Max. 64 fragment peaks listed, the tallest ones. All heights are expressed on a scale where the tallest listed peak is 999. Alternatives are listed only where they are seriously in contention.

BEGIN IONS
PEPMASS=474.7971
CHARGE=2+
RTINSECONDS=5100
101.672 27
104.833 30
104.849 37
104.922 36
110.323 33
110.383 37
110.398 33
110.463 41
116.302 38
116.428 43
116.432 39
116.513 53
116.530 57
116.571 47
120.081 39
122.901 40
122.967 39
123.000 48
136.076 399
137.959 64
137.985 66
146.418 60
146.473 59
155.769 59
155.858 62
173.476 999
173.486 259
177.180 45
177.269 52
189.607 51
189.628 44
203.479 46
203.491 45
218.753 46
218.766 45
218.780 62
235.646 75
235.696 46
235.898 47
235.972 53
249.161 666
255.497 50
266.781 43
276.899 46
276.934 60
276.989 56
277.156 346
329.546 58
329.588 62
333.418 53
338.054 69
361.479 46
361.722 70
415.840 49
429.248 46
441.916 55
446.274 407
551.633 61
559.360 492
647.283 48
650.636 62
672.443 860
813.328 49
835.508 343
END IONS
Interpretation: IYLLGLTR [very high, 98%]
Modifications: none | Chemical formula: C45H77N11O11 | Protein's organism: Nitratidesulfovibrio vulgaris | Neutral mass: 947.580 Da | Order not shown by the fragments: G5-R8
Peaks accounted for: 136.076 = immonium Y, 249.161 = a2, 277.156 = b2, 429.248 = y4-NH3, 446.274 = y4, 559.360 = y5, 672.443 = y6, 835.508 = y7

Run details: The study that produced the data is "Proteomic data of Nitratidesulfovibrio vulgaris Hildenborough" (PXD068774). Biological source: Nitratidesulfovibrio vulgaris str. Hildenborough. The study examines how the sulfonamide antibiotic sulfamethoxazole (SMX) affects the physiology and proteome of the sulfate-reducing bacterium Nitratidesulfovibrio vulgaris Hildenborough, which transforms SMX anaerobically. Triplicate cultures grown on hydrogen plus acetate with sulfate, with or without 100 µM SMX, and SMX cultures grown with lactate and sulfate were harvested in stationary phase for label-free shotgun proteomics. Experimental condition: strain: Hildenborough DSM 644; material: whole cell pellet; treatment: no sulfamethoxazole; dose: 0 µM; medium: hydrogen, acetate, sulfate; time: day 31, late stationary phase; extract: tryptic digest of crude extract. Protein digestion was performed with trypsin. For these measurements the instrument was Orbitrap Fusion and fragmentation was done by HCD.